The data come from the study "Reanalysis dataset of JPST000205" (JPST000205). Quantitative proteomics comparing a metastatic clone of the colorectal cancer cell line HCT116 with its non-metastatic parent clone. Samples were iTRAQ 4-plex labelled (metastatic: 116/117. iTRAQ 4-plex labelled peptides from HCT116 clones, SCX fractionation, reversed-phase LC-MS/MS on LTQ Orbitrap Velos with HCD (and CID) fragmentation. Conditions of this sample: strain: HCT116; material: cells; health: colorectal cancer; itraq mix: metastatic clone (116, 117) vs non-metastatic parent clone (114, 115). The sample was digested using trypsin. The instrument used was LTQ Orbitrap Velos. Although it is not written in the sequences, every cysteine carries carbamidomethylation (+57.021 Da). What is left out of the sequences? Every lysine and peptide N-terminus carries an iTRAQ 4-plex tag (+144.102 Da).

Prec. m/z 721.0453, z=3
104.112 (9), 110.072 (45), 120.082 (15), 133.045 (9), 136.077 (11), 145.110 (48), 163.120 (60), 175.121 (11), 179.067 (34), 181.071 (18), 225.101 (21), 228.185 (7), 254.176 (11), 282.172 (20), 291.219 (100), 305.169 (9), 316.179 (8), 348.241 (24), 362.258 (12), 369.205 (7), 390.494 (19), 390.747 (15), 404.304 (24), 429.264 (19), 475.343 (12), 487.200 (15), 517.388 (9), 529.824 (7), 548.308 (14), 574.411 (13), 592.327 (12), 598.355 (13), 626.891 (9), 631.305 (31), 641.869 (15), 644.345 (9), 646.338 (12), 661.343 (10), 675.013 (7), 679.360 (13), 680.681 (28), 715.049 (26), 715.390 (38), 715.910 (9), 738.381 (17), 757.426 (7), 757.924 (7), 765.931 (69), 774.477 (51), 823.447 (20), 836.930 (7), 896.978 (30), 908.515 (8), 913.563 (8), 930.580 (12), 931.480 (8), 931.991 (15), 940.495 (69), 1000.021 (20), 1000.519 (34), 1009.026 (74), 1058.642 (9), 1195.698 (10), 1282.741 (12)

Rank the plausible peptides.
HSFDTFSHQRPCLLK (99%)

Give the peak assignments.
{"y1": 291.22, "y2": 404.30, "y3": 517.39, "y5": 774.48, "y6": 930.58, "y7": 1058.64, "y7++": 529.82, "y8": 1195.70, "y8++": 598.36, "y9": 1282.74, "y9++": 641.87, "y11++": 765.93, "y12++": 823.45, "y13++": 896.98, "y14++": 940.50, "b1": 282.17, "b2": 369.21, "b4": 631.31, "y6-NH3": 913.56, "y14-H2O++": 931.48, "y14-NH3++": 931.99, "a1": 254.18, "prec-H2O+++": 715.05, "int. SH": 225.10, "Imm-H": 110.07, "Imm-F": 120.08, "Imm-C(cam)": 133.05, "whole tag": 145.11, "prec-H2O+++ iso1": 715.39}

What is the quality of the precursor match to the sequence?
A theoretical m/z of 721.0453 puts the error at -0.1 ppm.